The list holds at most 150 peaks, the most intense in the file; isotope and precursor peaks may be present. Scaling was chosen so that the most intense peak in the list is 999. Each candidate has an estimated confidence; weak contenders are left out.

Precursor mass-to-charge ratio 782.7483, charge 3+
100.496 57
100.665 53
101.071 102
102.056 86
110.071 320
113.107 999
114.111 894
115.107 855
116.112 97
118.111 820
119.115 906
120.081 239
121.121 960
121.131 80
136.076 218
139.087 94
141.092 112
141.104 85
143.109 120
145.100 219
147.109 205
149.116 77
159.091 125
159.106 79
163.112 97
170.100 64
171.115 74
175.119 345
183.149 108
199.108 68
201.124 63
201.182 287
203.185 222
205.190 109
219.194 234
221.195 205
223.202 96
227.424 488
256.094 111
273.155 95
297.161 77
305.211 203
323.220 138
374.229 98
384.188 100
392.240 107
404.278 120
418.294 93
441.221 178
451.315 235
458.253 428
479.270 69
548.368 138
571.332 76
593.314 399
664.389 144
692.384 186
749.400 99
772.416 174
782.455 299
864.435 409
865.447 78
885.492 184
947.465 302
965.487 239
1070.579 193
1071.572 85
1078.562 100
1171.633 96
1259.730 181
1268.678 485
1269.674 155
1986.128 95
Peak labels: 175.119: y1, 458.253: y3, 571.332: y4, 772.416: y6, 885.492: y7, 1070.579: y9, 1171.633: y10, 1268.678: y11, 392.240: b1, 479.270: b2, 593.314: b3, 692.384: b4, 749.400: b5, 864.435: b6, 965.487: b7, 1078.562: b8, 441.221: y3-17, 947.465: b7-18, 664.389: a4, 199.108: internal PT, 201.124: internal LS, 384.188: internal PTGQ, 101.071: Q immonium, 159.091: W immonium, 305.211: whole tag, 113.107: tag reporter, 114.111: tag reporter, 115.107: tag reporter, 116.112: tag reporter, 118.111: tag reporter, 119.115: tag reporter, 121.121: tag reporter, 1269.674: y11 iso1
Ranking: {"[+304.2054]-SSNVGDTLPTGQLSNIPWR": "high"}
Mass error: -2.2 ppm
Explained intensity: 64%
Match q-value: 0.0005
Precursor neutral mass: 2345.223 Da
Cleavage: one end was not made by the enzyme

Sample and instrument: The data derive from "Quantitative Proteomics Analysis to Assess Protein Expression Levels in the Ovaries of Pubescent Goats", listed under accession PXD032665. The sample originates from Capra hircus. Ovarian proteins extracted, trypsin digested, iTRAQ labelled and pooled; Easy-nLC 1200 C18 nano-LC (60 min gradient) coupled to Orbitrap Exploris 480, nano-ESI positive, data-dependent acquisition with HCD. Recorded for this sample: strain: Anhui white goat; material: ovary; itraq mix: prepubertal and pubertal ovaries. The digestion used trypsin.